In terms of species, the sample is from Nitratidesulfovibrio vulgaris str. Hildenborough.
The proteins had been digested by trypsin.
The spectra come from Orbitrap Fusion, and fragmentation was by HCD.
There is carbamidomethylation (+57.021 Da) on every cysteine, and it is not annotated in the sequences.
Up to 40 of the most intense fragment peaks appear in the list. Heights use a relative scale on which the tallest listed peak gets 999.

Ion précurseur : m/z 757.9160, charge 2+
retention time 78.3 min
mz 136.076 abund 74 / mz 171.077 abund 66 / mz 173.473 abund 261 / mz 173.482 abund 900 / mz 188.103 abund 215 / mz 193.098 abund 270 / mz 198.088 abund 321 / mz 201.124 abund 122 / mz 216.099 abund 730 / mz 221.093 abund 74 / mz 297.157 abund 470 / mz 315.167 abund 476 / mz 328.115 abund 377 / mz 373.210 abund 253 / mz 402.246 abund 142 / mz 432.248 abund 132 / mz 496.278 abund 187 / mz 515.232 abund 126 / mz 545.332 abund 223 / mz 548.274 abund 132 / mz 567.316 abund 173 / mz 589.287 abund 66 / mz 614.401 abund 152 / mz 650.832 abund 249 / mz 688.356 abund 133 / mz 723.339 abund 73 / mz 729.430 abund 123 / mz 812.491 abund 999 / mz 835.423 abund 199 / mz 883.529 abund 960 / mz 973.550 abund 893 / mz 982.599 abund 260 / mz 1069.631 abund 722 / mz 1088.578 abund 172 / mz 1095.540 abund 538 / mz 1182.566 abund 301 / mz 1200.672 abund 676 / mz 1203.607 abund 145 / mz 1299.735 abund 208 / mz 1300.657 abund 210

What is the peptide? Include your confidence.
NTVMSVAPAVIDAVK (confidence 99%)

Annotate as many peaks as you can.
* 188.103 = a2
* 198.088 = b2-H2O
* 201.124 = TV internal
* 216.099 = b2
* 297.157 = b3-H2O
* 315.167 = b3
* 432.248 = y4
* 496.278 = PAVID internal
* 515.232 = b5-H2O
* 545.332 = y5
* 567.316 = PAVIDA internal
* 812.491 = y8
* 883.529 = y9
* 982.599 = y10
* 1069.631 = y11
* 1200.672 = y12
* 1299.735 = y13
Probable co-eluting peptide: GYLSPYFVTDPEK, 2+, precursor 758.37. Ions: b2 221.093, y3 373.210, y5 589.287, y6 688.356, y7 835.423, y9 1095.540, y10 1182.566